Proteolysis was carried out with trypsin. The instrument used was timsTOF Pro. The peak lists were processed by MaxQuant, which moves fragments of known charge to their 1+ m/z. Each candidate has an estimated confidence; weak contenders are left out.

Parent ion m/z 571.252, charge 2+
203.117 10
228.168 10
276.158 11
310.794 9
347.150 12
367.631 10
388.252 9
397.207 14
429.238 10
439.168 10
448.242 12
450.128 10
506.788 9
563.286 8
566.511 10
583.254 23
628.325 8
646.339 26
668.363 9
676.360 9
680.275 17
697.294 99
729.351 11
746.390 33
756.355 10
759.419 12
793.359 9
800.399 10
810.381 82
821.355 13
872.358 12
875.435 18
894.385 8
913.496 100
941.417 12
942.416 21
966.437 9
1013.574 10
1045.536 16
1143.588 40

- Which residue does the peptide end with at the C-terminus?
  Residue: lysine (K).

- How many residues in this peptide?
  9 residues in total.

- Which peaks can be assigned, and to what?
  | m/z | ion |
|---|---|
| 276.158 | y2 |
| 583.254 | y4 |
| 680.275 | y5-NH3 |
| 697.294 | y5 |
| 793.359 | y6-NH3 |
| 810.381 | y6 |
| 941.417 | y7 |

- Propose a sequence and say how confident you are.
  EAMLNFC[Carbamidomethyl]EK (0.99)

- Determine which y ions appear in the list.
  y2, y4, y5, y6 and y7.

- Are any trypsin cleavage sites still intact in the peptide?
  No.